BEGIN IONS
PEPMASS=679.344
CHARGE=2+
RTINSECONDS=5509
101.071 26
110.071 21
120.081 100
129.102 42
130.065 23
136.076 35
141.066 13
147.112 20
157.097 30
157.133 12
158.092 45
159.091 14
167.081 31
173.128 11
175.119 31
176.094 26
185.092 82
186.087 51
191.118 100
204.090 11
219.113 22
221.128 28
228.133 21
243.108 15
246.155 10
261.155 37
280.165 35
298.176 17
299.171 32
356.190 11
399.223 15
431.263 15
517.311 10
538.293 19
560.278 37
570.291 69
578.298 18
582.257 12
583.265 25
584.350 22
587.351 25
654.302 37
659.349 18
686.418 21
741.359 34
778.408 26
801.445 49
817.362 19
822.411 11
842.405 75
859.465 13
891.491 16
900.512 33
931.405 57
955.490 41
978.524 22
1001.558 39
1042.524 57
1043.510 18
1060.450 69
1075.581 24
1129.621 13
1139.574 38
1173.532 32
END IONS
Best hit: AFPSITYM(+15.99)AVNK
ID confidence: very high, 99%
Modified residues: oxidation on M8
Formula: C62H96N14O18S
Explained intensity: 44%
Bond coverage: 9 of 11
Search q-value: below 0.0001
Measured neutral mass: 1356.673 Da
Order not shown by the fragments: A1-F2, A9-V10
Labelled peaks: y1 = 147.112, y2 = 261.155, y4 = 431.263, y5 = 578.298, y6 = 741.359, y7 = 842.405, y8 = 955.490, y9 = 1042.524, y10 = 1139.574, y10 2+ = 570.291, b2 = 219.113, y1-H2O = 129.102, y7-CH4SO = 778.408, y8-CH4SO = 891.491, y9-CH4SO = 978.524, y10-CH4SO = 1075.581, y10-CH4SO 2+ = 538.293, a2 = 191.118, int. PSI-H2O = 280.165, int. PSI = 298.176, int. PSIT = 399.223, immonium F = 120.081, immonium Y = 136.076
Further peaks fit a co-eluting peptide: NALENYAYNMR [z=2] - y1 = 175.119, b2 = 186.087, b3 = 299.171, y4 = 583.265, y5 = 654.302, y6 = 817.362, y7 = 931.405, y8 = 1060.450, y9 = 1173.532

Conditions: Organism of origin: Arabidopsis thaliana. Recorded for this sample: material: seedlings; time: 8 days growth, 6 h biotin labelling; medium: liquid medium; extract: streptavidin-purified biotinylated proteins, on-bead trypsin digest. Peptides were produced with trypsin as the protease. MS used: Q Exactive Plus.